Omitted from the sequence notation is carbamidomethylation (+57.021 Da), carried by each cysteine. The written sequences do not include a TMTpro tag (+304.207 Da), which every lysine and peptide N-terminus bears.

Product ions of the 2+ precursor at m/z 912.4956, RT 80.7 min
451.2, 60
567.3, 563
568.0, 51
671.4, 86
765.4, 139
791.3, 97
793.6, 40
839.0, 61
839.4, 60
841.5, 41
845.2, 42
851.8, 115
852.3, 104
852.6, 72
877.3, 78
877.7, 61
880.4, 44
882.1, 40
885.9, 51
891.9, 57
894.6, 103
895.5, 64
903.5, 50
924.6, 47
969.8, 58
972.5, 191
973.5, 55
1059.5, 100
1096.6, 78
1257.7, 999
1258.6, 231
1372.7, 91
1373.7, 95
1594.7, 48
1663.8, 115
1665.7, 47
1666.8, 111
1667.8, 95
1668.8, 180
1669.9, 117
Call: FDPTSPFGGYK
Estimated confidence: 0.99
Formula: C74[13C]14H128N14[15N]4O23; Calculated monoisotopic mass: 1822.9751 Da; Share of listed intensity explained: 60%; Measured neutral mass: 1822.977 Da; Stretches of unproven order: P3-T4, P6-F7, G9-Y10
Assignments: y1 451.2 | b2 567.3 | y3 671.4 | b4 765.4 | b5 852.3 | prec-H2O²⁺ 903.5 | y6 972.5 | y6 iso1 973.5 | y7 1059.5 | b7 1096.6 | y9 1257.7 | y9 iso1 1258.6 | y10 1372.7 | b10 1373.7

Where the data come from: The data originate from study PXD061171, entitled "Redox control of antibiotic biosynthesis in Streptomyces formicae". Taxonomy: Streptomyces formicae. The sample: material: whole-cell biomass; medium: SFM agar; time: 5 days growth. The sample was digested using trypsin. Mass spectrometer Orbitrap Eclipse, fragmentation CID. Fragments were measured at unit resolution, so match them within 0.5 m/z.